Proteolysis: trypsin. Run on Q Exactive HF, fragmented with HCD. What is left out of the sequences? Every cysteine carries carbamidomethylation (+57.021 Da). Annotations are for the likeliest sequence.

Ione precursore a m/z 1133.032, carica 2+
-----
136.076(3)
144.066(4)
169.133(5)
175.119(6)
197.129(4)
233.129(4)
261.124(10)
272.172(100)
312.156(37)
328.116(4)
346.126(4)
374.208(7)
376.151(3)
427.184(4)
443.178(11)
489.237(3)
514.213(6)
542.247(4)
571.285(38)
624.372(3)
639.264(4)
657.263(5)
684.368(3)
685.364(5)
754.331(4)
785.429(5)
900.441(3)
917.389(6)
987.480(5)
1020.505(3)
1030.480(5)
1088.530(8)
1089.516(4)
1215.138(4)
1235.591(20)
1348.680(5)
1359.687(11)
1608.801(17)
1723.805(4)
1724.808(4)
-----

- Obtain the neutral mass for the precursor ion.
  Using (m/z − 1.00728) × 2, the mass is 2264.049 Da.

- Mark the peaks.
  175.119 = y1 +R | 272.172 = y2 +P | 571.285 = y5 +PSD | 684.368 = y6 +L | 785.429 = y7 +T | 900.441 = y8 +D | 987.480 = y9 +S | 1088.530 = y10 +T | 1235.591 = y11 +F | 1348.680 = y12 +I | 1608.801 = y14 +PY | 1723.805 = y15 +D | 144.066 = b1 +[+42.0106]-T | 346.126 = b3 +SD | 443.178 = b4 +P | 542.247 = b5 +V | 754.331 = b7 +DP | 917.389 = b8 +Y | 1030.480 = b9 +I | 328.116 = b3-H2O | 639.264 = b6-H2O | 169.133 = internal PV-CO | 197.129 = internal PV | 233.129 = internal PY-CO | 261.124 = internal PY | 312.156 = internal DPV | 374.208 = internal PYI | 376.151 = internal DPY | 427.184 = internal DPVD | 489.237 = internal DPYI | 136.076 = Imm-Y | 1724.808 = y15 isotope

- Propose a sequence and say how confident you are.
  [+42.0106]-TSDPVDPYIFTSDTLPSDPR
Certainty: 99%